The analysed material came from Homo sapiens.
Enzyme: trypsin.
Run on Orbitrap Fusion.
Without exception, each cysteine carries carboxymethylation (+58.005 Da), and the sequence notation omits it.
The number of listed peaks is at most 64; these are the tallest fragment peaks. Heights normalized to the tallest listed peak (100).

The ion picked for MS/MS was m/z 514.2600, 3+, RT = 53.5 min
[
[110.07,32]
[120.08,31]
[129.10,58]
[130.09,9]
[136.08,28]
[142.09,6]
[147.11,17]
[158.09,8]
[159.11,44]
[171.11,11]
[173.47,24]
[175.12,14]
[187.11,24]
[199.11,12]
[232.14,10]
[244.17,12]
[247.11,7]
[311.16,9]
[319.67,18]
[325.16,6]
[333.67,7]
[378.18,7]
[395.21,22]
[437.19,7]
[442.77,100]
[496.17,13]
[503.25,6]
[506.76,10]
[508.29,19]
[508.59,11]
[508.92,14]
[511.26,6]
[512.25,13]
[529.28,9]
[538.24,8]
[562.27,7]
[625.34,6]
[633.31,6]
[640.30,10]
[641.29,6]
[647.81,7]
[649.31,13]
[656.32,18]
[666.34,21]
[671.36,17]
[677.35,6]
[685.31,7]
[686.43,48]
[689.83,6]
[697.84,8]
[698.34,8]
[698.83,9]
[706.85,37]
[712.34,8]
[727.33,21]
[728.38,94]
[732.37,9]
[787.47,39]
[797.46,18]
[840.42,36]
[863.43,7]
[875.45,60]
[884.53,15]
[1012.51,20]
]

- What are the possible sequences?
  KTGNQHFGYLYGR
Probability correct: 0.99

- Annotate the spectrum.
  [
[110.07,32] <imm. H>
[120.08,31] <imm. F>
[129.10,58] <unassigned>
[130.09,9] <unassigned>
[136.08,28] <imm. Y>
[142.09,6] <unassigned>
[147.11,17] <unassigned>
[158.09,8] <y1-NH3>
[159.11,44] <unassigned>
[171.11,11] <unassigned>
[173.47,24] <unassigned>
[175.12,14] <y1>
[187.11,24] <unassigned>
[199.11,12] <unassigned>
[232.14,10] <y2>
[244.17,12] <unassigned>
[247.11,7] <unassigned>
[311.16,9] <unassigned>
[319.67,18] <unassigned>
[325.16,6] <b6-NH3++>
[333.67,7] <b6++>
[378.18,7] <y3-NH3>
[395.21,22] <y3>
[437.19,7] <GNQH internal>
[442.77,100] <unassigned>
[496.17,13] <unassigned>
[503.25,6] <unassigned>
[506.76,10] <y8++>
[508.29,19] <y4>
[508.59,11] <precursor-NH3+++>
[508.92,14] <precursor-NH3+++ 13C>
[511.26,6] <b5-H2O>
[512.25,13] <b5-NH3>
[529.28,9] <b5>
[538.24,8] <unassigned>
[562.27,7] <y9-NH3++>
[625.34,6] <unassigned>
[633.31,6] <unassigned>
[640.30,10] <unassigned>
[641.29,6] <unassigned>
[647.81,7] <y11-NH3++>
[649.31,13] <b6-NH3>
[656.32,18] <y11++>
[666.34,21] <b6>
[671.36,17] <y5>
[677.35,6] <unassigned>
[685.31,7] <unassigned>
[686.43,48] <unassigned>
[689.83,6] <unassigned>
[697.84,8] <y12-H2O++>
[698.34,8] <y12-NH3++>
[698.83,9] <unassigned>
[706.85,37] <y12++>
[712.34,8] <unassigned>
[727.33,21] <unassigned>
[728.38,94] <y6>
[732.37,9] <unassigned>
[787.47,39] <unassigned>
[797.46,18] <unassigned>
[840.42,36] <unassigned>
[863.43,7] <unassigned>
[875.45,60] <y7>
[884.53,15] <unassigned>
[1012.51,20] <y8>
]

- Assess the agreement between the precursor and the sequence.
  Since the calculated m/z is 514.2600, the error works out to -0.1 ppm.